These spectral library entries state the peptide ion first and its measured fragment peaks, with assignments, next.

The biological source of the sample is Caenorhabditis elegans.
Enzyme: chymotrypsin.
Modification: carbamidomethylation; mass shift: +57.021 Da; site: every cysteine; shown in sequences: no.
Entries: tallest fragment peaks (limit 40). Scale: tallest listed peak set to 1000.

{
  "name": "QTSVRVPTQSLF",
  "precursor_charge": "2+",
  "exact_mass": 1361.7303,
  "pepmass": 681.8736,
  "peak_list": {"120.081": [281, "F immonium"], "129.102": 260, "166.087": [307, "y1+"], "173.129": [321, "internal SL-CO"], "181.061": 122, "184.108": 138, "198.088": [151, "internal QS-H2O"], "201.124": [237, "internal SL"], "212.104": [124, "b2-H2O+"], "216.098": [1000, "internal QS"], "229.155": 441, "230.114": [149, "b2+"], "279.171": [202, "y2+"], "392.204": 161, "420.202": 120, "481.266": 133, "490.271": [292, "b9-H2O++"], "519.261": 163, "533.787": [577, "b10-H2O++"], "555.291": [315, "b5-NH3+"], "572.317": [191, "b5+"], "643.393": [128, "a6+"], "654.359": [389, "b6-NH3+"], "671.383": [170, "b6+"], "834.450": 214, "837.466": 122, "851.474": [125, "b8-H2O+"], "869.486": [178, "b8+"], "969.553": [133, "a9+"], "980.518": [137, "b9-NH3+"], "997.543": [202, "b9+"], "1039.556": 174, "1048.557": 697, "1048.575": 541, "1049.543": 231, "1056.581": [371, "a10+"], "1066.568": [440, "b10-H2O+"], "1084.577": [319, "b10+"], "1133.631": [356, "y10+"], "1169.664": 146}
}
Conf.: near certain